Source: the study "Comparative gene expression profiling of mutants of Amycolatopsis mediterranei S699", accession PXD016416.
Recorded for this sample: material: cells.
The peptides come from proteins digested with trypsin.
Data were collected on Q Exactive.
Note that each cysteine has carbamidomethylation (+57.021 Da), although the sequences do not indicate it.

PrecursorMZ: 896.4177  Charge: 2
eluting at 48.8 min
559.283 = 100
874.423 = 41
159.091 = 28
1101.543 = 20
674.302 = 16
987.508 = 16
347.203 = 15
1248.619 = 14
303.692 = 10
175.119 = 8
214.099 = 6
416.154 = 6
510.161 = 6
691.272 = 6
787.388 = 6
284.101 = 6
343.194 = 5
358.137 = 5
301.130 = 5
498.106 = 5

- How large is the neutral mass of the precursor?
  1790.821 Da, calculated as (m/z − 1.00728) × 2.

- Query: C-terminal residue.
  R, that is, arginine.

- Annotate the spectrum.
  175.12 -> y1+ +R, 347.20 -> y3+ +TA, 559.28 -> y5+ +PD, 674.30 -> y6+ +D, 787.39 -> y7+ +L, 874.42 -> y8+ +S, 987.51 -> y9+ +L, 1101.54 -> y10+ +N, 1248.62 -> y11+ +F, 301.13 -> b2+ +WN, 416.15 -> b3+ +D, 284.10 -> b2-NH3+, 358.14 -> internal-NDQ, 159.09 -> imm. W

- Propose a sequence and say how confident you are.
  WNDQFNLSLDPDTAR (0.99)

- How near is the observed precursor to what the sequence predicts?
  Computed m/z 896.4185, giving -0.9 ppm error.